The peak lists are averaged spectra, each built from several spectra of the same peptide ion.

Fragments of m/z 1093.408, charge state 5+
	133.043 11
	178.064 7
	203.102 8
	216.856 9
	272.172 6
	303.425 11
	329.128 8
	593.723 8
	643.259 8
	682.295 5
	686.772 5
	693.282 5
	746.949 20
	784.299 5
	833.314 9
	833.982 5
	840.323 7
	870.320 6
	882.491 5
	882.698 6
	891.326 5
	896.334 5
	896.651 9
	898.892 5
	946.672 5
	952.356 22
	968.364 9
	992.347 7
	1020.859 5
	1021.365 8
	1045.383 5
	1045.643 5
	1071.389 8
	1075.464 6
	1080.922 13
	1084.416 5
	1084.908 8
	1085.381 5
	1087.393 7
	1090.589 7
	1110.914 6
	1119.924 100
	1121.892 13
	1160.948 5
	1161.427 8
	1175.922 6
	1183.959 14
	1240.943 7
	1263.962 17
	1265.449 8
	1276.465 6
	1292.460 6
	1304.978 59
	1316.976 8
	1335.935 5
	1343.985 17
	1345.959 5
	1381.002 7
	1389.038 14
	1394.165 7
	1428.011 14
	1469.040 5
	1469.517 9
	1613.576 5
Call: TTC[Carbamidomethyl]YRPSC[Carbamidomethyl]C[Carbamidomethyl]VSSC[Carbamidomethyl]C[Carbamidomethyl]RPQC[Carbamidomethyl]C[Carbamidomethyl]QPAC[Carbamidomethyl]C[Carbamidomethyl]QPTC[Carbamidomethyl]C[Carbamidomethyl]RPSC[Carbamidomethyl]C[Carbamidomethyl]ETTC[Carbamidomethyl]C[Carbamidomethyl]HPR
Conf.: 90%
Modifications: carbamidomethylation on C3, carbamidomethylation on C8, carbamidomethylation on C9, carbamidomethylation on C13, carbamidomethylation on C14, carbamidomethylation on C18, carbamidomethylation on C19, carbamidomethylation on C23, carbamidomethylation on C24, carbamidomethylation on C28, carbamidomethylation on C29, carbamidomethylation on C33, carbamidomethylation on C34, carbamidomethylation on C38 and carbamidomethylation on C39
Monoisotopic mass: 5462.0039 Da
Backbone bonds with an ion: 17 of 41
Annotated peaks:
mz,ion
272.172,y2
1020.859,y15²⁺
1071.389,y16²⁺
1119.924,y17²⁺
746.949,y17³⁺
1183.959,y18²⁺
1263.962,y19²⁺
1343.985,y20²⁺
896.334,y20³⁺
1428.011,y22²⁺
952.356,y22³⁺
203.102,b2
682.295,b5
593.723,b9²⁺
643.259,b10²⁺
686.772,b11²⁺
968.364,b15²⁺
1080.922,b17²⁺
1160.948,b18²⁺
1240.943,b19²⁺
1304.978,b20²⁺
870.320,b20³⁺
1389.038,b22²⁺
1469.040,b23²⁺
1110.914,y17-H2O²⁺
329.128,internal PAC[Carbamidomethyl]
133.043,immonium C(cam)
1021.365,y15²⁺ M+1

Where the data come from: The analysed material came from Escherichia coli. Precursors were fragmented using HCD.